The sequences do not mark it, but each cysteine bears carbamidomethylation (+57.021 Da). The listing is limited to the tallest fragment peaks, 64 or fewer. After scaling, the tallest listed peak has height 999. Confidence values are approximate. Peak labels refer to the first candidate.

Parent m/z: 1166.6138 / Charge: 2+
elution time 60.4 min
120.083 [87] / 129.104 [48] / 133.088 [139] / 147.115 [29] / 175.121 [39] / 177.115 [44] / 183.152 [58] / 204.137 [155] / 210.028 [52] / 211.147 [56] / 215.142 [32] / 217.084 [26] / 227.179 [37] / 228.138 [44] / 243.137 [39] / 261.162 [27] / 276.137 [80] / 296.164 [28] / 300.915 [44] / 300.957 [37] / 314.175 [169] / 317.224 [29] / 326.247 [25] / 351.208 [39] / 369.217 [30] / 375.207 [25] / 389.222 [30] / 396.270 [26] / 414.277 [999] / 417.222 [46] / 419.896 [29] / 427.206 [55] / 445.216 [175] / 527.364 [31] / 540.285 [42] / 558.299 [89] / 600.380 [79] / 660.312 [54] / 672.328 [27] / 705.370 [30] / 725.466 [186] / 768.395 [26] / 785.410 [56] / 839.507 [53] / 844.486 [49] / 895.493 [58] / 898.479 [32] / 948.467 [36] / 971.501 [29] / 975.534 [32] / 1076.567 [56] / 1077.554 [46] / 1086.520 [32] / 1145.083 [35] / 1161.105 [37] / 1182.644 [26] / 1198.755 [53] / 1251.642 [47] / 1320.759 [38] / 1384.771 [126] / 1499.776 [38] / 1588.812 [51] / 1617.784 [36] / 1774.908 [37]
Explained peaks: 120.08 (imm. F) | 129.10 (y1-H2O) | 147.12 (y1) | 183.15 (int IP-CO) | 204.14 (y2) | 211.15 (int IP) | 215.14 (a2) | 228.14 (int LN) | 243.14 (b2) | 261.16 (int IF) | 276.14 (int FQ) | 296.16 (b3-H2O) | 314.18 (b3) | 317.22 (y3) | 389.22 (int IFQ) | 414.28 (y4) | 417.22 (a4) | 427.21 (b4-H2O) | 445.22 (b4) | 527.36 (y5) | 540.29 (b5-H2O) | 558.30 (b5) | 660.31 (int PM[+15.9949]TSLN) | 705.37 (b6) | 725.47 (y7) | 839.51 (y8) | 948.47 (b8) | 1384.77 (y13) | 1499.78 (y14) | 1774.91 (y16)
ID: EIAMIFQDPM[+15.9949]TSLNPTIPIGK
Certainty: almost certain, 99%
Mods: oxidation on M10; Molecular formula: C104H170N24O32S2; Theoretical neutral mass: 2331.1854 Da; Precursor mass error: +11.8 ppm; Bonds covered: 14 of 20; Organism: Brochothrix thermosphacta

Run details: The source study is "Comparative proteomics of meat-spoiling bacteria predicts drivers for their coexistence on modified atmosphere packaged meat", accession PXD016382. Conditions of this sample: material: bacterial cells; medium: meat simulation medium; time: exponential growth phase. Proteins were subjected to digestion with trypsin. Acquired on Q Exactive HF-X with HCD.